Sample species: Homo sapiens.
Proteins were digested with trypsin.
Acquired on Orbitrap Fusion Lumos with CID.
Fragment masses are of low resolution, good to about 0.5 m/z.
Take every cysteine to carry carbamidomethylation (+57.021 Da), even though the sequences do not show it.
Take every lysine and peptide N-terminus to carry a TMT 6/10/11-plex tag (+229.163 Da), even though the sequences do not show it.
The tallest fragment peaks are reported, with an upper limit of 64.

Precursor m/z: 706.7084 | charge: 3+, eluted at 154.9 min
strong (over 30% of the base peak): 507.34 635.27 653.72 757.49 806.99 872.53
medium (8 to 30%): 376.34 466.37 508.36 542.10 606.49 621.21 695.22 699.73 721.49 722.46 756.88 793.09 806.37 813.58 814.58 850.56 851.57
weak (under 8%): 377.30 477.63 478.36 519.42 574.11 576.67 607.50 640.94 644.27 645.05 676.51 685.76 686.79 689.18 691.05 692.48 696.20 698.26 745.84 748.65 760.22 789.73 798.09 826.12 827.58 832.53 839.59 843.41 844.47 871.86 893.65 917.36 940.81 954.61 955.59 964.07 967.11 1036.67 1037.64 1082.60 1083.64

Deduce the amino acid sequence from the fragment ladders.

The precursor appears at m/z 706.7084 with charge 3+; its neutral mass is 2117.103 Da.

For the y series, read from the C-terminus and start from water plus a proton (19.018):
y1 376.34: +357.32 = K(+229.16)
y2 507.34: +131.00 = M
y3 606.49: +99.15 = V
y4 721.49: +115.00 = D
y5 850.56: +129.07 = E
y6 1036.67: +186.11 = W
Spacing between the final y ion and MH+: 1081.44 = an unresolved gap

For the b series, read from the N-terminus and start from a proton (1.007):
b2 466.37: +465.36 = a gap, perhaps H + V, after taking off the terminal +229.16
b4 676.51: +210.14 = a gap, perhaps L/I + P
b5 839.59: +163.08 = Y
b6 954.61: +115.02 = D
b7 1082.60: +127.99 = Q

Partial sequence: <465.36><210.14>YDQWEDVMK.

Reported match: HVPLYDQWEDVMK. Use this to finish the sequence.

The gap of 465.36 is (+229.16)-HV, calculated 465.290.
The gap of 210.14 is PL, calculated 210.137.
The peptide's calculated mass is 2117.102 Da.

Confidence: 0.99
Peak annotations:
mz,ion
376.34,y1
377.30,y1 isotope
466.37,b2
507.34,y2
508.36,y2 isotope
542.10,b7²⁺
606.49,y3
607.50,y3 isotope
635.27,b8²⁺
676.51,b4
699.73,b9²⁺
721.49,y4
722.46,y4 isotope
756.88,b10²⁺
806.37,b11²⁺
832.53,y5-H2O
839.59,b5
850.56,y5
851.57,y5 isotope
954.61,b6
1036.67,y6
1037.64,y6 isotope
1082.60,b7